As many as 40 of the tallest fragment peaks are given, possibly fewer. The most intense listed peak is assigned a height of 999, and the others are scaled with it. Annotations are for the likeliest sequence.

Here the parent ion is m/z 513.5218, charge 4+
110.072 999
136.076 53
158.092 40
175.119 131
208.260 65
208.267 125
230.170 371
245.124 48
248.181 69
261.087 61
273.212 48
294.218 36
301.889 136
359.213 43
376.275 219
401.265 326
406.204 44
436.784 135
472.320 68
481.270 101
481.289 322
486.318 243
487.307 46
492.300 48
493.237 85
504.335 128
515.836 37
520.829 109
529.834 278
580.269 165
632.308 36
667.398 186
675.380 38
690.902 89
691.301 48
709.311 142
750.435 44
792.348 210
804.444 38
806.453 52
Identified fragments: 110.072 = imm H | 158.092 = y1-17 | 175.119 = y1 | 230.170 = intact tag | 245.124 = y2-17 | 294.218 = b1^2 | 401.265 = b3^2 | 406.204 = y4 | 436.784 = b4^2 | 486.318 = b5^2 | 493.237 = y5 | 520.829 = b6-18^2 | 529.834 = b6^2 | 580.269 = y6 | 691.301 = y7-18 | 709.311 = y7 | 792.348 = y8-64
Best candidate: [TMT6plex]-K[TMT6plex]VDAVSHM[Oxidation]ESSGSSR [high, 98%]
Modifications: a TMT 6/10/11-plex tag on the N-terminus, a TMT 6/10/11-plex tag on K1 and oxidation on M8
Molecular formula: C78[13C]8H145N23[15N]2O30S
Precursor error: +3.0 ppm
Intensity explained: 62%
Bond coverage: 10 of 14
Source protein: Nascent polypeptide-associated complex subunit alpha, muscle-specific form (Naca, P70670)
Taxon: Mus musculus
Neutral mass: 2050.058 Da
Residues whose order the peaks leave open: V2-D3, H7-M8, G12-S14

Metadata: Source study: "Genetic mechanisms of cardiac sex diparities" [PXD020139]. The sample under study is from Mus musculus. The study examines sex differences in mouse heart proteomes across the genetically diverse Collaborative Cross founder strains, in four core genotypes mice separating hormonal from chromosomal effects, and in embryonic day 9.5 hearts. Adult hearts were quantified with TMT 10-plex sets mixing sexes and strains or genotypes; embryonic hearts were analysed label-free. The sample: material: heart; mixed conditions: sexes and strains or genotypes in one TMT set; fraction: 3. Cleavage enzyme: trypsin. Run on Q Exactive HF, fragmented with HCD.